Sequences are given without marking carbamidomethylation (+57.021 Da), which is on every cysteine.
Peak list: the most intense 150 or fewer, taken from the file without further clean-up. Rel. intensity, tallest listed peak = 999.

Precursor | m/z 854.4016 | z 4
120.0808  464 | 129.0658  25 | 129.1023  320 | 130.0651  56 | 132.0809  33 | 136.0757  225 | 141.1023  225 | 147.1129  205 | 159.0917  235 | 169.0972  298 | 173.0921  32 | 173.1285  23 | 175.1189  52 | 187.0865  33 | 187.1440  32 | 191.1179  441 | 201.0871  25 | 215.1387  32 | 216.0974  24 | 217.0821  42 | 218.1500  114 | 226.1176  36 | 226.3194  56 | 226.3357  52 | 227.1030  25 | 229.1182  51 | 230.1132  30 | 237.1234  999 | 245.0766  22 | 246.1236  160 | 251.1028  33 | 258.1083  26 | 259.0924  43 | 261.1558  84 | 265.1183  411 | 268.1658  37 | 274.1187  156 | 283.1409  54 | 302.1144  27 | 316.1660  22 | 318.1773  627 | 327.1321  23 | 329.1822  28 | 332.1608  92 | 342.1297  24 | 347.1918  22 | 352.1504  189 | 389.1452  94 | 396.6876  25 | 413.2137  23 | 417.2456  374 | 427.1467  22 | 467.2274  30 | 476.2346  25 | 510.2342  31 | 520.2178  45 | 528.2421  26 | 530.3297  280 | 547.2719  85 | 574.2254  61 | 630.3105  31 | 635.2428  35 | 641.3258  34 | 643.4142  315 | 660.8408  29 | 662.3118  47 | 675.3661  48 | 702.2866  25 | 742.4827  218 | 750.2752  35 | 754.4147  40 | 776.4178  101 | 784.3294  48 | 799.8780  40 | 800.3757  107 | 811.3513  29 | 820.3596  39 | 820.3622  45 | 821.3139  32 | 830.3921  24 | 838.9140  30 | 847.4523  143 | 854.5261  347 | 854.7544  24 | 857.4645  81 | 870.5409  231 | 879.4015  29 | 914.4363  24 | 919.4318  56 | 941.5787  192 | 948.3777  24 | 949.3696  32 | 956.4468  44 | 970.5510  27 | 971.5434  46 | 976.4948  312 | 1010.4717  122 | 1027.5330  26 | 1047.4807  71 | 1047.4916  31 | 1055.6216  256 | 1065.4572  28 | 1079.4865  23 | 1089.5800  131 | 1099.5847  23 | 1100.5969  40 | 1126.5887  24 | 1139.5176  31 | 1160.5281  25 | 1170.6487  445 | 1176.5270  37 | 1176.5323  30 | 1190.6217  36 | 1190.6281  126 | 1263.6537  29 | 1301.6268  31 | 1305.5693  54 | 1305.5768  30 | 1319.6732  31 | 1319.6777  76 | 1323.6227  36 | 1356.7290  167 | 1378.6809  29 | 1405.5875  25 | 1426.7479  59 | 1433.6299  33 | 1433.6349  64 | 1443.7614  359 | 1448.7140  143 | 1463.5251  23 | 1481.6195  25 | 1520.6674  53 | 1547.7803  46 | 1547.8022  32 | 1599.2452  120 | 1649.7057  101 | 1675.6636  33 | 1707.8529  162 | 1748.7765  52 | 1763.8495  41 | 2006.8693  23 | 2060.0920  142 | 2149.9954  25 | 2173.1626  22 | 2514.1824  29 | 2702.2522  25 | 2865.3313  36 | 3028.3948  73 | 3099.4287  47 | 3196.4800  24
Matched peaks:
147.1129 y1
218.1500 y2
347.1918 y3
476.2346 y4
547.2719 y5
675.3661 y6
776.4178 y7
847.4523 y8
976.4948 y9
1089.5800 y10
1190.6281 y11
1319.6732 y12
1448.7140 y13
1547.7803 y14
838.9140 y15 2+
1763.8495 y16
2149.9954 y19
2514.1824 y22
2702.2522 y24
2865.3313 y25
3028.3948 y26
3099.4287 y27
3196.4800 y28
799.8780 y28 4+
316.1660 b3
129.1023 y1-H2O
329.1822 y3-H2O
191.1179 a2
332.1608 int PAY
120.0808 immonium F
136.0757 immonium Y
Rank 1: AFPAYYTSHVQEEQSEVEETIEATKAEEAK - near certain
Modifications: none; Precursor error: -0.4 ppm; Share of listed intensity explained: 25%; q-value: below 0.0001; Observed mass: 3413.577 Da; Order taken from the database: A1-F2, T7-S8, H9-Q11, E12-Q14
Further peaks fit a co-eluting peptide: TYSWDNAQVLLVGNK, 2+, precursor 854.44. Ions: y2 261.1558, b2 265.1183, y3 318.1773, b3 352.1504, y4 417.2456, y5 530.3297, y6 643.4142, y7 742.4827, y8 870.5409, y9 941.5787, y10 1055.6216, b9 1065.4572, y11 1170.6487, y12 1356.7290, y13 1443.7614

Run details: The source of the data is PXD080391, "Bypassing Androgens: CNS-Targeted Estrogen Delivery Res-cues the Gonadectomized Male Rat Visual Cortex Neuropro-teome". The analysed material came from Rattus norvegicus. Sample details: strain: Brown Norway; material: visual cortex; treatment: orchiectomy. The proteins had been digested by trypsin. These spectra were measured on Orbitrap Exploris 480.